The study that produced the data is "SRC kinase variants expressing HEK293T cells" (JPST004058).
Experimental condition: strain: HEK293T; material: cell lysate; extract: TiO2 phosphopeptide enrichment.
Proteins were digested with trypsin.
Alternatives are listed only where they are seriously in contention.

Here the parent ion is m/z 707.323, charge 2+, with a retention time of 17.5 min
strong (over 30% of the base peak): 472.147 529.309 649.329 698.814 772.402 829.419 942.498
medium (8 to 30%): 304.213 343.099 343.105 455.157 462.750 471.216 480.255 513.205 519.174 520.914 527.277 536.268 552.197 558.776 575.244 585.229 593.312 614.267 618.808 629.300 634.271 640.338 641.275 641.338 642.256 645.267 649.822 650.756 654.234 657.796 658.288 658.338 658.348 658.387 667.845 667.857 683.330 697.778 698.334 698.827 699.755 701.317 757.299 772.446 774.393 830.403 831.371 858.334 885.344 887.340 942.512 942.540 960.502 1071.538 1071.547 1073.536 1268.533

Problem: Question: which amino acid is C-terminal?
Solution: K, lysine.

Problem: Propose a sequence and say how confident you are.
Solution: VY[+79.9663]ELGNEPERK (prob. 99%)

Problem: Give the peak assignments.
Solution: 529.309: y4+ | 658.348: y5+ | 772.402: y6+ | 829.419: y7+ | 942.498: y8+ | 1071.547: y9+ | 536.268: y9++ | 657.796: y10++ | 343.105: b2+ | 472.147: b3+ | 585.229: b4+ | 642.256: b5+ | 885.344: b7+ | 634.271: b10++ | 640.338: y5-H2O+ | 641.338: y5-NH3+ | 462.750: y8-H2O++ | 527.277: y9-H2O++ | 658.338: parent-H3PO4++ | 698.814: parent-NH3++

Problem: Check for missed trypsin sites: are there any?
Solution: Cleavage did not occur after R10; the total is 1.

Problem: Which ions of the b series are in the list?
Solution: b2, b3, b4, b5, b7 and b10.